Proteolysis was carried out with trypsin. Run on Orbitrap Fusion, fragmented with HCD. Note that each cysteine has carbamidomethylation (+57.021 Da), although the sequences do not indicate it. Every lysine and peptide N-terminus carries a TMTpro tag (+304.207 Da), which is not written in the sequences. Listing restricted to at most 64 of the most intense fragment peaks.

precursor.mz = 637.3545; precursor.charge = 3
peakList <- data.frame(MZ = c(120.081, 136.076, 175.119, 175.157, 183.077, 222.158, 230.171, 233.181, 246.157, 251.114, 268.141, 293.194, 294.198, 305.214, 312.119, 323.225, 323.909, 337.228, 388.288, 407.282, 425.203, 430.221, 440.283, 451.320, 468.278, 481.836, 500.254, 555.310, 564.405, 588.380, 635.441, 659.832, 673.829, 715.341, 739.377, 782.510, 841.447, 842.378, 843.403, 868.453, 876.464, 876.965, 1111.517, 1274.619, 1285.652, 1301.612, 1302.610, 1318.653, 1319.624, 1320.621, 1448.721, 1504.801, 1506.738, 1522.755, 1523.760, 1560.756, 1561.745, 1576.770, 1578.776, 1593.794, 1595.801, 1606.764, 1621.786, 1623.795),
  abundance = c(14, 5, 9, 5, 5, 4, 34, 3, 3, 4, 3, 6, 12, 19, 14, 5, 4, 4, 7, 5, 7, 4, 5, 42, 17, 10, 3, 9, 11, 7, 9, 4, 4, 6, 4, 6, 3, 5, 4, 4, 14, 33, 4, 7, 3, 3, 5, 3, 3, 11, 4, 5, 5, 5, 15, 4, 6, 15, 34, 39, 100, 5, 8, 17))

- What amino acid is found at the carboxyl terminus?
  Lysine, written K.

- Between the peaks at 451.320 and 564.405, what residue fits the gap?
  The peaks are 113.085 apart, matching leucine or isoleucine (L/I) with residue mass 113.084.

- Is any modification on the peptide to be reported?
  Nope.

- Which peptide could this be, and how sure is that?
  1) YSCQREFALK (confidence 99%)

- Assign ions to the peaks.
  y1 451.320, cleaved tag 305.214, b1 468.278, immonium F 120.081, y2 564.405, b2 555.310, y3 635.441, b3 715.341, y4 782.510, immonium Y 136.076, a1 440.283, b8^2 673.829, b4 843.403, b6-NH3 1111.517, b5^2 500.254

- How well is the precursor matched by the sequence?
  The error is +2.1 ppm relative to the theoretical m/z of 637.3532.

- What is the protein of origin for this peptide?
  Citrate synthase, mitochondrial (Cs, Q8VHF5), residues 357 to 366; it is shared, with other genes numbering 1.

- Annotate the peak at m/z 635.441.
  It is y3 at m/z 635.441: the last 3 residues (ALK), charge 1+.

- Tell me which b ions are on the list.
  b1, b2, b3, b4, b5 and b8.